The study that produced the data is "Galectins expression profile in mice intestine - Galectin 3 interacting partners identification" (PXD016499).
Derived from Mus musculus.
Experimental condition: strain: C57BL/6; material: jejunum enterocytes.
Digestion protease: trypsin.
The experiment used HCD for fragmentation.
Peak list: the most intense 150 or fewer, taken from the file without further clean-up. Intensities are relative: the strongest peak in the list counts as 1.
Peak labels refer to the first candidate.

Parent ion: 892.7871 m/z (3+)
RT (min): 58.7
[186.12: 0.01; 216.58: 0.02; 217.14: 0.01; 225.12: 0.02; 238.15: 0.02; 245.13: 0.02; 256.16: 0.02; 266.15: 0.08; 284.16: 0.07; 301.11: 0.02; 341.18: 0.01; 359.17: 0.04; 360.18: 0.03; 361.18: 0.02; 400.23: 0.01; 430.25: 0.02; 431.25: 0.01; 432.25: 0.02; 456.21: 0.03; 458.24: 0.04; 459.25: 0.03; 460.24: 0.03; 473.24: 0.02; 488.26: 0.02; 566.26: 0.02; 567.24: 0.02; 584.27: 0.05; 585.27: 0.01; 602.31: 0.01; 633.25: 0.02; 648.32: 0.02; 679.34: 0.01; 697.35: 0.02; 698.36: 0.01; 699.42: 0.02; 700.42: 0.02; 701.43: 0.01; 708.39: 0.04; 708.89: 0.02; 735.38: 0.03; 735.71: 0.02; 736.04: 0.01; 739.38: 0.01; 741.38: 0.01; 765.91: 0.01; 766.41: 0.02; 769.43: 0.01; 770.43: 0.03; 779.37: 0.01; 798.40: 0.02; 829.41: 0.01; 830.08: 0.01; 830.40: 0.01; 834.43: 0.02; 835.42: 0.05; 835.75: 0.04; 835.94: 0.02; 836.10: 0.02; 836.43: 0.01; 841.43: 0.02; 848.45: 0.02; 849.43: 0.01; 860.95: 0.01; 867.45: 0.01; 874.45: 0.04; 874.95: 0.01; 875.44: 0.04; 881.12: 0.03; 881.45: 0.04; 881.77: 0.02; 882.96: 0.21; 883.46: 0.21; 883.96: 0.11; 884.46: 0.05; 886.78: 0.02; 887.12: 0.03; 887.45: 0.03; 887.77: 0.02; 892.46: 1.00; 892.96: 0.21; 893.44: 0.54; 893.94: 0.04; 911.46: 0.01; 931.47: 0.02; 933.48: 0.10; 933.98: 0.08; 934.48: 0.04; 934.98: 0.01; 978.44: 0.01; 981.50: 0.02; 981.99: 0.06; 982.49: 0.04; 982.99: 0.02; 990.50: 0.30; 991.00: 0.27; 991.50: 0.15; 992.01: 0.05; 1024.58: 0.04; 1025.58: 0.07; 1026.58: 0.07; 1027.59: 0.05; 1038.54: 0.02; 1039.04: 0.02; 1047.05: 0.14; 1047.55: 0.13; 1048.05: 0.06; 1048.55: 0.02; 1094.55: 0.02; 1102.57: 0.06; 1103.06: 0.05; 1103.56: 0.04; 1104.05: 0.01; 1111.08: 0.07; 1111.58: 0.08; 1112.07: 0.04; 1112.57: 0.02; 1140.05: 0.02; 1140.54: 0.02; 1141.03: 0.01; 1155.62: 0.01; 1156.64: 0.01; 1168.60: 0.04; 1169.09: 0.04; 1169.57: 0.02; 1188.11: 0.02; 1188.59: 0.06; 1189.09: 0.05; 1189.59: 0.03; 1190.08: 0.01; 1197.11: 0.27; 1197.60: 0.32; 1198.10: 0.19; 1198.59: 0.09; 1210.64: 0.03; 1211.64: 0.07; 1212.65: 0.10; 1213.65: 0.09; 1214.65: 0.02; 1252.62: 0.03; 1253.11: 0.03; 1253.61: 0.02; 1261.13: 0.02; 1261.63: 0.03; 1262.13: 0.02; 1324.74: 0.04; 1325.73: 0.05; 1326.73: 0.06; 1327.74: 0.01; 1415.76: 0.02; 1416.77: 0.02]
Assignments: y20++ isotope (1197.60) | y16++ (990.50) | y16++ isotope (991.00) | y20++ (1197.11) | y14++ isotope (883.46) | y14++ (882.96) | y20++ 2nd isotope (1198.10) | y16++ 2nd isotope (991.50) | y17++ (1047.05) | y17++ isotope (1047.55) | y14++ 2nd isotope (883.96) | y15++ (933.48) | y20++ 3rd isotope (1198.59) | y18++ isotope (1111.58) | y15++ isotope (933.98) | b2-H2O (266.15) | b2 (284.16) | y18++ (1111.08) | y17++ 2nd isotope (1048.05) | y20-NH3++ (1188.59) | y16-NH3++ (981.99) | y18-NH3++ (1102.57) | y18-NH3++ isotope (1103.06) | y20-NH3++ isotope (1189.09) | b5 (584.27) | y14++ 3rd isotope (884.46) | y16++ 3rd isotope (992.01) | y19++ (1168.60) | y19++ isotope (1169.09) | y18++ 2nd isotope (1112.07) | y11++ (708.39) | y16-NH3++ isotope (982.49) | y14-NH3++ (874.45) | y15++ 2nd isotope (934.48) | y18-NH3++ 2nd isotope (1103.56) | y20-NH3++ 2nd isotope (1189.59) | p-H2O+++ isotope (887.12) | b4 (456.21) | y21++ isotope (1261.63) | p-H2O+++ 2nd isotope (887.45) | y21-NH3++ (1252.62) | b6 (697.35) | y17++ 3rd isotope (1048.55) | y11++ isotope (708.89) | b5-H2O (566.26) | y16-NH3++ 2nd isotope (982.99) | y18++ 3rd isotope (1112.57) | y21++ (1261.13) | p-H2O+++ (886.78) | y13++ (834.43) | internal QGD (301.11) | y16-H2O++ (981.50) | y17-NH3++ (1038.54) | y7++ (488.26) | a2 (256.16) | y17-NH3++ isotope (1039.04) | y20+++ (798.40) | y21++ 2nd isotope (1262.13) | y12++ isotope (766.41) | b5-NH3 (567.24) | y15++ 3rd isotope (934.98) | y14-NH3++ isotope (874.95) | y12++ (765.91) | y3 (400.23) | b5 isotope (585.27) | b3 (341.18) | b6 isotope (698.36) | y20-NH3++ 3rd isotope (1190.08) | y9++ (602.31) | b6-H2O (679.34)
Proposed peptide: [+42.0106]-LQGDQINTPHDVLVEYQQRPQR
Conf.: medium
Neutral mass: 2675.339 Da